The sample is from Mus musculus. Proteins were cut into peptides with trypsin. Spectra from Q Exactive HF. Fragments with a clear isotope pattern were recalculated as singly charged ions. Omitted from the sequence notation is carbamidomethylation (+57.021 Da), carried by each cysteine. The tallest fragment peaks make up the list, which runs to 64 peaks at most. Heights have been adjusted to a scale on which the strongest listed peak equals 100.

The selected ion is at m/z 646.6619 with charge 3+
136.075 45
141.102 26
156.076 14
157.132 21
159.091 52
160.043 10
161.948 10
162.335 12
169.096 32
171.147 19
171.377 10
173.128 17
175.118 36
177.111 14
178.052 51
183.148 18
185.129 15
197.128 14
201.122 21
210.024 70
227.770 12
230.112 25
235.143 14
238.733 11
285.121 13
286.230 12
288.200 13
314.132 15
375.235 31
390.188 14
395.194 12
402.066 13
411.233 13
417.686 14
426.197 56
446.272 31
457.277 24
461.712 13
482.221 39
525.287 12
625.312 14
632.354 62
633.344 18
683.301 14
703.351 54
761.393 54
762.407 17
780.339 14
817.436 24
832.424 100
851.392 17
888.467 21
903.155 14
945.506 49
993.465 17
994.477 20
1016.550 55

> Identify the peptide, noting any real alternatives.
PAPESPSNAAALAEWASIR
How sure: near certain
Other contenders: none close

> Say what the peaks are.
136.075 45 unassigned
141.102 26 a2
156.076 14 unassigned
157.132 21 internal AL-CO
159.091 52 imm W
160.043 10 unassigned
161.948 10 unassigned
162.335 12 unassigned
169.096 32 b2
171.147 19 unassigned
171.377 10 unassigned
173.128 17 internal SI-CO
175.118 36 y1
177.111 14 unassigned
178.052 51 unassigned
183.148 18 unassigned
185.129 15 internal AL
197.128 14 unassigned
201.122 21 internal SI
210.024 70 unassigned
227.770 12 unassigned
230.112 25 unassigned
235.143 14 unassigned
238.733 11 unassigned
285.121 13 unassigned
286.230 12 unassigned
288.200 13 y2
314.132 15 internal PES
375.235 31 y3
390.188 14 unassigned
395.194 12 b4
402.066 13 unassigned
411.233 13 unassigned
417.686 14 unassigned
426.197 56 unassigned
446.272 31 y4
457.277 24 unassigned
461.712 13 unassigned
482.221 39 b5
525.287 12 unassigned
625.312 14 unassigned
632.354 62 y5
633.344 18 unassigned
683.301 14 unassigned
703.351 54 unassigned
761.393 54 y6
762.407 17 unassigned
780.339 14 b8
817.436 24 unassigned
832.424 100 y7
851.392 17 b9
888.467 21 unassigned
903.155 14 unassigned
945.506 49 y8
993.465 17 b11
994.477 20 unassigned
1016.550 55 y9

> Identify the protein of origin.
Capping protein-inhibiting regulator of actin dynamics (Cracd, Q5PR69), residues 726 to 744.

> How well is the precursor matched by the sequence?
Calc. m/z 646.6620, error -0.2 ppm.

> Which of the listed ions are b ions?
b2, b4, b5, b8, b9 and b11.

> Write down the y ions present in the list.
y1, y2, y3, y4, y5, y6, y7, y8 and y9.